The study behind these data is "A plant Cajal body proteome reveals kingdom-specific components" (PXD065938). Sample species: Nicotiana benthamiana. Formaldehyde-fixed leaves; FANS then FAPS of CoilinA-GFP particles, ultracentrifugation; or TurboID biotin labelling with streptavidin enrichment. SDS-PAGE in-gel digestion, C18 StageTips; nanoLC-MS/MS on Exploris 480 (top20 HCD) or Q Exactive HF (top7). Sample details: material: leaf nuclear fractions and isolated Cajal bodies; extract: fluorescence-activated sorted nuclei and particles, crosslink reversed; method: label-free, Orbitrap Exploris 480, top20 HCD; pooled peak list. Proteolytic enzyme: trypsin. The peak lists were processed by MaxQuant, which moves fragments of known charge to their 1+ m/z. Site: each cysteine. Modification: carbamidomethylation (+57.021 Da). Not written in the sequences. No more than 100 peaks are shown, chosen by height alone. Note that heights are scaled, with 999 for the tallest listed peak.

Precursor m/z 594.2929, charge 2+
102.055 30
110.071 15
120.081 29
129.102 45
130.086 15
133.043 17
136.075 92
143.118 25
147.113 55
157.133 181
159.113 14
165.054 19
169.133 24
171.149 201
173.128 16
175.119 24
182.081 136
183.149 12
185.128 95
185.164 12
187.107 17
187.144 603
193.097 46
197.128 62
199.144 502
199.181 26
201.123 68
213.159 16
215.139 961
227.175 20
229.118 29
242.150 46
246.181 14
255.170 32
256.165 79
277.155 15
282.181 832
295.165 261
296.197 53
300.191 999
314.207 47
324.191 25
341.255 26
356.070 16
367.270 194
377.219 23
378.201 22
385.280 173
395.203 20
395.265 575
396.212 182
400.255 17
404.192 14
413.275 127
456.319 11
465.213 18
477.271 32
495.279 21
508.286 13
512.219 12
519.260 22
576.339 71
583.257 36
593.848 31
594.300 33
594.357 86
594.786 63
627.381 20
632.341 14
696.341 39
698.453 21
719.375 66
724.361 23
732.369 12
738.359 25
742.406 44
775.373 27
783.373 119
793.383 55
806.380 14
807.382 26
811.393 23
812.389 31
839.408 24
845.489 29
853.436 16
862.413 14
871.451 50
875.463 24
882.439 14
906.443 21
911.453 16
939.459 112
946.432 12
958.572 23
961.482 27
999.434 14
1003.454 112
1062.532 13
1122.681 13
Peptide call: ALGYSLAM(ox)AM(ox)K
Probability: 0.90
Other candidates: none close
Modified residues: oxidation on M8 and oxidation on M10
Elemental formula: C51H86N12O16S2
Calculated mass: 1186.5726 Da
Precursor error: -1.2 ppm
Bond coverage: 7 of 10
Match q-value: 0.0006
Precursor neutral mass: 1186.571 Da
Order not shown by the fragments: A1-L2, M8-M10
Ions assigned: 157.133 a2, 783.373 y7, 939.459 y9-CH4SO, 1003.454 y9, 185.128 b2, 136.075 Imm-Y, 719.375 y7-CH4SO, 147.113 y1, 242.150 b3, 129.102 y1-H2O, 696.341 y6, 583.257 y5, 519.260 y5-CH4SO, 465.213 y8-NH3²⁺, 130.086 y1-NH3, 632.341 y6-CH4SO, 882.439 y8-CH4SO, 512.219 y4, 946.432 y8